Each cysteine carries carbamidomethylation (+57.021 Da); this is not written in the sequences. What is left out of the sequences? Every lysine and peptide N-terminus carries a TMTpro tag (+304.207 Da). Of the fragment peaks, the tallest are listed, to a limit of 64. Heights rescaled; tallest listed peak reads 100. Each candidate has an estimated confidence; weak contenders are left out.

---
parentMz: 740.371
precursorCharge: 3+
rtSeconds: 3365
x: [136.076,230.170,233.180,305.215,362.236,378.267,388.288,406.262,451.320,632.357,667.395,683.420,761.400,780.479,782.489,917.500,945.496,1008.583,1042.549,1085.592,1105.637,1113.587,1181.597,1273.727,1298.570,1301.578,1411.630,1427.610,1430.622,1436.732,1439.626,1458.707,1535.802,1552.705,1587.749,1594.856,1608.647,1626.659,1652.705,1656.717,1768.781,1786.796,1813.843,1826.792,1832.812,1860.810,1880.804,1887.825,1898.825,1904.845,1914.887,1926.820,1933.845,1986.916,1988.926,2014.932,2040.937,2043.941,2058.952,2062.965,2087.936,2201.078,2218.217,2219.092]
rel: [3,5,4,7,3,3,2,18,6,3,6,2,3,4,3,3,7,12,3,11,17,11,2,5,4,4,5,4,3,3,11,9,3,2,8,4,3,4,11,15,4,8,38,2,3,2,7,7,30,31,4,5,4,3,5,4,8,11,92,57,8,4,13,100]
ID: TPEEGGYSYEISEK plus a sodium ion in place of a proton (+21.982 Da), site not determined
Probability: 90%
Organism: Rattus norvegicus
Peak labels: precursor at 2219.09, y13 at 1813.84, b1 at 406.26, b10 at 1439.63, y10 at 1458.71, y11 at 1587.75, intact tag at 305.22, y1 at 451.32, y3 at 667.40, a10 at 1411.63, b13 at 1768.78, y4 at 780.48, a1 at 378.27, b3 at 632.36, imm(Y) at 136.08, b4 at 761.40, b11 at 1552.71, y7 at 1181.60

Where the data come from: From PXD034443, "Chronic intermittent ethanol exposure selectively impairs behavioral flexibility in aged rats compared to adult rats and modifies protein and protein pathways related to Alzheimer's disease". organism=Rattus norvegicus. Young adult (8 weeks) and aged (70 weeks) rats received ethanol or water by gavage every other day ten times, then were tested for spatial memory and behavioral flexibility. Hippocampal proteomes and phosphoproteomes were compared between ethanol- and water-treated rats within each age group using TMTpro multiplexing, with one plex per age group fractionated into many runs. Recorded for this sample: material: hippocampus; time: aged (70 weeks old at start); tmt mix: ethanol gavage and water gavage rats; fraction: 13. The peptides come from proteins digested with trypsin. MS/MS acquired on Q Exactive HF.